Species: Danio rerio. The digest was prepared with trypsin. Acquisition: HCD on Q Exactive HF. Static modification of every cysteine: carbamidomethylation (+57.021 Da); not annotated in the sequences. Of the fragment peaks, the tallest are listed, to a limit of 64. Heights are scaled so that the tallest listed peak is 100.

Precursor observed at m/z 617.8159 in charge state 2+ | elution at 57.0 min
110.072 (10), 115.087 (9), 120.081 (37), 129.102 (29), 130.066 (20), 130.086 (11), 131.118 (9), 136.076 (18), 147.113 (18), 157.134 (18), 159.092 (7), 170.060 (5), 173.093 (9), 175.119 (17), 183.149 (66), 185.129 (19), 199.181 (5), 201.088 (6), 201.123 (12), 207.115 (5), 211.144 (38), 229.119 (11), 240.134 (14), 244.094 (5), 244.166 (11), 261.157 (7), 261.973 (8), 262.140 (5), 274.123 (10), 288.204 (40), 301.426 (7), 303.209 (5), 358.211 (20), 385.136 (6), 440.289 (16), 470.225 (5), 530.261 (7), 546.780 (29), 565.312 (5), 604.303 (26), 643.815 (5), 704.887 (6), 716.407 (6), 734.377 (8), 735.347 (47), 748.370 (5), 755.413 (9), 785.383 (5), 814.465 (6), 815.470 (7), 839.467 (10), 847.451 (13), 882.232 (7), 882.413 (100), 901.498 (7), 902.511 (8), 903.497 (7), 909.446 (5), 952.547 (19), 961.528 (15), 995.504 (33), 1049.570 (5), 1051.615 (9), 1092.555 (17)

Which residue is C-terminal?
R, that is, arginine.

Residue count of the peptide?
11 residues.

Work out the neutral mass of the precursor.
Result 1233.617 Da; calc: (m/z − 1.00728) × 2.

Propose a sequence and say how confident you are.
#1 AAPLFMSNDLR [0.99]

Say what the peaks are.
175.119  y1
288.204  y2
604.303  y5
735.347  y6
882.413  y7
995.504  y8
1092.555  y9
546.780  y9++
240.134  b3
115.087  a2
358.211  int PLF
120.081  imm. F

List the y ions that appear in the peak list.
y1, y2, y5, y6, y7, y8 and y9.

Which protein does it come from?
Alpha-galactosidase (naga, A0A0R4IJL2), residues 278 to 288.

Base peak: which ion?
It is y7 at m/z 882.413: the last 7 residues (FMSNDLR), charge 1+.